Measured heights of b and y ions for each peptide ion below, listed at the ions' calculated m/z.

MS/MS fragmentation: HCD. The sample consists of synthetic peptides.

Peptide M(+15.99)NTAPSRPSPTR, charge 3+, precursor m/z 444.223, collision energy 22
BEGIN PEAKS
449.249: 1.00 y(8)++
535.291: 0.77 y(10)++
484.767: 0.65 y(9)++
592.313: 0.27 y(11)++
262.086: 0.26 b(2)
363.133: 0.09 b(3)
434.170: 0.04 b(4)
557.304: 0.04 y(5)
400.722: 0.03 y(7)++
387.682: 0.01 b(7)++
END PEAKS

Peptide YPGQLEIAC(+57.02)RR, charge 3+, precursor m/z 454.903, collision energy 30
BEGIN PEAKS
551.793: 1.00 y(9)++
600.319: 0.88 y(10)++
523.282: 0.13 y(8)++
459.253: 0.11 y(7)++
338.190: 0.08 y(5)++
175.119: 0.04 y(1)
402.711: 0.04 y(6)++
261.123: 0.02 b(2)
END PEAKS

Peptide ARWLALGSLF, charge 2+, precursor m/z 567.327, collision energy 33
BEGIN PEAKS
855.484: 1.00 b(8)
166.086: 0.73 y(1)
598.346: 0.36 b(5)
968.568: 0.33 b(9)
711.430: 0.31 b(6)
768.452: 0.27 b(7)
279.170: 0.20 y(2)
527.309: 0.12 b(4)
228.146: 0.04 b(2)
428.245: 0.04 b(8)++
356.219: 0.03 b(6)++
384.729: 0.02 b(7)++
607.345: 0.02 y(6)
END PEAKS

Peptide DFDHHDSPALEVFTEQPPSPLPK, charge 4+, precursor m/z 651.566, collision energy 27
BEGIN PEAKS
735.440: 1.00 y(7)
632.765: 0.93 b(11)++
682.299: 0.65 b(12)++
368.224: 0.61 y(7)++
638.387: 0.23 y(6)
755.833: 0.21 b(13)++
806.357: 0.12 b(14)++
244.166: 0.11 y(2)
568.244: 0.11 b(10)++
870.879: 0.11 b(15)++
511.702: 0.09 b(9)++
1264.523: 0.08 b(11)
854.306: 0.07 b(7)
934.908: 0.07 b(16)++
1363.591: 0.07 b(12)
1135.480: 0.06 b(10)
454.302: 0.05 y(4)
863.499: 0.05 y(8)
319.697: 0.04 y(6)++
537.907: 0.04 b(14)+++
541.334: 0.04 y(5)
992.541: 0.03 y(9)
1022.396: 0.03 b(9)
1510.660: 0.03 b(13)
147.113: 0.02 y(1)
427.657: 0.02 b(7)++
476.183: 0.02 b(8)++
767.274: 0.02 b(6)
1093.589: 0.02 y(10)
END PEAKS

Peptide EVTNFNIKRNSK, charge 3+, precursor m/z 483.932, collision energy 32
BEGIN PEAKS
611.339: 1.00 y(10)++
503.793: 0.56 y(8)++
560.815: 0.51 y(9)++
504.289: 0.40 y(4)
632.384: 0.24 y(5)
859.511: 0.19 y(7)
430.259: 0.17 y(7)++
745.468: 0.12 y(6)
1006.579: 0.11 y(8)
551.804: 0.07 b(9)++
229.118: 0.06 b(2)
147.113: 0.05 y(1)
348.188: 0.05 y(3)
660.873: 0.05 y(11)++
234.145: 0.04 y(2)
373.238: 0.04 y(6)++
652.341: 0.03 b(11)++
316.696: 0.02 y(5)++
1120.622: 0.01 y(9)
END PEAKS